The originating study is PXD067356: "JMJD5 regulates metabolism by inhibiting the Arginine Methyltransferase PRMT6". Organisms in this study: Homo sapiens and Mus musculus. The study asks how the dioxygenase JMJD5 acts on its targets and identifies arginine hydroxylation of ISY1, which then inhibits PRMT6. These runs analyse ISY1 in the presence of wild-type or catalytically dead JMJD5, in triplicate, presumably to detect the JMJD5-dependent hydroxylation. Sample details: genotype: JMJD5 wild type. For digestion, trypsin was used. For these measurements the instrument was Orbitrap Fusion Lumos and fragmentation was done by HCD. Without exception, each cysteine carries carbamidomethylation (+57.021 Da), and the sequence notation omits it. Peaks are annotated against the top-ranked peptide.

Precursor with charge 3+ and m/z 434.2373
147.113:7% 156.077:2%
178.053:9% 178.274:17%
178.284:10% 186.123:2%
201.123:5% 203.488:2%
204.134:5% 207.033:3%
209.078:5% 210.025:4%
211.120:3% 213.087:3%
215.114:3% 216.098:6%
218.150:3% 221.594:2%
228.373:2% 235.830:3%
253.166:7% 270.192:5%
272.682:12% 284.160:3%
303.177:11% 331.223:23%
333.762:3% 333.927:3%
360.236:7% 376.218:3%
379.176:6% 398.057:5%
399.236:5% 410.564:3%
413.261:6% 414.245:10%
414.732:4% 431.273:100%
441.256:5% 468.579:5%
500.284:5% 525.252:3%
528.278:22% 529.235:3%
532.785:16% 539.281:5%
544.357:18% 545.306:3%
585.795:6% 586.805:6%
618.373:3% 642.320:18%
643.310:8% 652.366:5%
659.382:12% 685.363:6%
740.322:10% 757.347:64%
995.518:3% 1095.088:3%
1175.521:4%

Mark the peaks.
  147.113 y1
  186.123 y2-18
  204.134 y2
  253.166 b2-17
  270.192 b2
  272.682 y5^2
  360.236 y3
  379.176 b6^2
  399.236 b3
  413.261 y4-18
  414.245 y4-17
  431.273 y4
  500.284 a4
  528.278 b4
  529.235 internal-REEN
  544.357 y5
  585.795 y10-17^2
  642.320 b5
  659.382 y6
  740.322 b6-17
  757.347 b6

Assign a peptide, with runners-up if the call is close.
LREENDIARGK, probability 99%

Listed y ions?
y1, y2, y3, y4, y5 and y6.